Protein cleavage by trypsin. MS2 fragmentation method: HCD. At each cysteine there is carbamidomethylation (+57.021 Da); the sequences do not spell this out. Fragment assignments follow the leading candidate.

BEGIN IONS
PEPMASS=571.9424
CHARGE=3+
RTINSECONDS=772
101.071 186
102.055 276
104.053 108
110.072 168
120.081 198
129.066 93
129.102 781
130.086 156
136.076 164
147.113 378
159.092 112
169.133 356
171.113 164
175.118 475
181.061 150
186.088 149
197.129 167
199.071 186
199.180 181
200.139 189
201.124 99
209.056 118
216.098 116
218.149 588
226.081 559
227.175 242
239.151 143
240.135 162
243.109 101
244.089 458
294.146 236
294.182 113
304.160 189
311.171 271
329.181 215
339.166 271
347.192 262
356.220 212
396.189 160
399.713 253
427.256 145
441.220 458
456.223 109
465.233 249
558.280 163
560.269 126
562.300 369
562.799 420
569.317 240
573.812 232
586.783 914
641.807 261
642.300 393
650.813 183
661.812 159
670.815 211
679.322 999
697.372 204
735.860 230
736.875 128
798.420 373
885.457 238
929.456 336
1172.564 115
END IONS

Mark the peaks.
101.071	imm(Q)
102.055	a1
104.053	imm(M)
110.072	imm(H)
159.092	imm(W)
171.113	int. LG
175.118	y1
186.088	int. GQ
216.098	a2
226.081	b2-H2O
243.109	int. GQG
244.089	b2
304.160	y2
329.181	a3
339.166	b3-H2O
396.189	b4-H2O
399.713	y6²⁺
441.220	y3
456.223	y7-H2O²⁺
465.233	y7²⁺
569.317	y4
586.783	y9²⁺
641.807	y10-H2O²⁺
642.300	y10-NH3²⁺
650.813	y10²⁺
670.815	y11-NH3²⁺
679.322	y11²⁺
697.372	y5
735.860	y12²⁺
798.420	y6
929.456	y7
1172.564	y9

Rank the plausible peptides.
ENLGQGWMTQKHER (confidence 0.99)

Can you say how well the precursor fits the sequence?
The calculated m/z equals 571.9424; accordingly, the error equals 0.0 ppm.